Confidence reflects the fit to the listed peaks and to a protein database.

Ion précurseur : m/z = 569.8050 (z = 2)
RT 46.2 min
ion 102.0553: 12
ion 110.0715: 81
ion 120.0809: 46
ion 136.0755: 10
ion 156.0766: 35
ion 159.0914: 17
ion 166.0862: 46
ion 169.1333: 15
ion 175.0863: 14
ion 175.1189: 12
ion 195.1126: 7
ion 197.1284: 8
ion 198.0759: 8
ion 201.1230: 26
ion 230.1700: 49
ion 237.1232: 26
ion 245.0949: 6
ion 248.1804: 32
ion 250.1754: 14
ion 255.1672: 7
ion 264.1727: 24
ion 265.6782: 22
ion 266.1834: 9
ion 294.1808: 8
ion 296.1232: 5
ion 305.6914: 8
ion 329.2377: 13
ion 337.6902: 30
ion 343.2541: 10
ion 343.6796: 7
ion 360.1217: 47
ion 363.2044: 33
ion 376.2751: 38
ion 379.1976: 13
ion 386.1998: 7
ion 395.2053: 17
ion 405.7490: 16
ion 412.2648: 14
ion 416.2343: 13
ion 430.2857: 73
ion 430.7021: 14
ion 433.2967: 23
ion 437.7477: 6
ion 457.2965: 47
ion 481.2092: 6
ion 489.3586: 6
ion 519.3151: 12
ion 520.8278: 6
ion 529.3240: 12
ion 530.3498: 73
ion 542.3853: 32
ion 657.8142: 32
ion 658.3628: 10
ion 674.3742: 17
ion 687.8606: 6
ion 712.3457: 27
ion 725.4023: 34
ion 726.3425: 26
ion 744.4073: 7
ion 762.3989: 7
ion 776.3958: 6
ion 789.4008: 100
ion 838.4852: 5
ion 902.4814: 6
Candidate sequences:
#1 [+229.1629]-VTPM[+15.9949]DIAF (prob. 99%)
Elemental formula: C49[13C]4H84N9[15N]O15S; Error: +1.0 ppm; Intensity explained: 33%; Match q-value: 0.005; Precursor neutral mass: 1137.595 Da; Cleavage: one end was not made by the enzyme; Order not shown by the fragments: P3-M4
Interpreted peaks: y(1) +F = 166.09, y(2) +A = 237.12, b(1) +[+229.1629]-V = 329.24, b(2) +T = 430.29, b(4) +PM[+15.9949] = 674.37, b(5) +D = 789.40, b(6) +I = 902.48, b(5)-CH4SO = 725.40, b(6)-CH4SO = 838.49, internal PM[+15.9949]D = 360.12, imm. F = 120.08, intact tag = 230.17

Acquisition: The analysed material came from Oceanidesulfovibrio marinus. Sample details: run type: fraction series; strain: CS1; material: cells. Digestion was done with trypsin. These are HCD spectra acquired on Q Exactive Plus.